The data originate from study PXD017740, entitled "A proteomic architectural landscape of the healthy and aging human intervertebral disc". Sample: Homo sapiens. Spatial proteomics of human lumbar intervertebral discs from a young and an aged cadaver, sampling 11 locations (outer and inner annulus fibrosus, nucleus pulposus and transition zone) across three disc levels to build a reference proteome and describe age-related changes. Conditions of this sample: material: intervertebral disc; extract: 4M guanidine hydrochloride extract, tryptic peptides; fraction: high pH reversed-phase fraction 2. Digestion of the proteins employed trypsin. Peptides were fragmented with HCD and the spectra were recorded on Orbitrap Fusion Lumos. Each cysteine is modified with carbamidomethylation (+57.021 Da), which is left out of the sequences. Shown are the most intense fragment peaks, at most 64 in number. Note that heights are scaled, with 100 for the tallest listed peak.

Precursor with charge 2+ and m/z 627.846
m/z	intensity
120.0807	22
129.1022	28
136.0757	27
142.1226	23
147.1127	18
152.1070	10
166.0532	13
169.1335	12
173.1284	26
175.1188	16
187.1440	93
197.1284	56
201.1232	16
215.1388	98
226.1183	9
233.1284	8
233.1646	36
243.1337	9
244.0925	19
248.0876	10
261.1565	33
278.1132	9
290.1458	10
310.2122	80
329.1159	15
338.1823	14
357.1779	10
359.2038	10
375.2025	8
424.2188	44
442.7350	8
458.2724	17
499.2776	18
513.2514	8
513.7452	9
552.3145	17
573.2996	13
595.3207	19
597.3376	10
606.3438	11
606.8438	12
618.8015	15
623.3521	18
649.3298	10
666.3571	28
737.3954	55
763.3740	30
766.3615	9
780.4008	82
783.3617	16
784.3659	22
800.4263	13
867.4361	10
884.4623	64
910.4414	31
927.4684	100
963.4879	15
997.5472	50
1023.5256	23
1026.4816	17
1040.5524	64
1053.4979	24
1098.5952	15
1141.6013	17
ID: LTLFNAK[Carbamyl]YNK
Confidence: 90%
Molecular formula: C58H91N15O16 | Explained intensity: 56% | Cleavages seen: 9 of 9 | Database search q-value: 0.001 | From protein: Mimecan (OGN, P20774) | Location: 189-198 | Taxon: Homo sapiens
Ion assignments: y7 927.4684, b2 215.1388, a2 187.1440, y6 780.4008, b3-H2O 310.2122, y8 1040.5524, b2-H2O 197.1284, y3 424.2188, y2 261.1565, y7-NH3 910.4414, y6-NH3 763.3740, y5 666.3571, y1-H2O 129.1022, imm Y 136.0757, y8-NH3 1023.5256, imm F 120.0807, y4 595.3207, y1 147.1127, y9 1141.6013, y5-NH3 649.3298, internal YN 278.1132, internal LFN 375.2025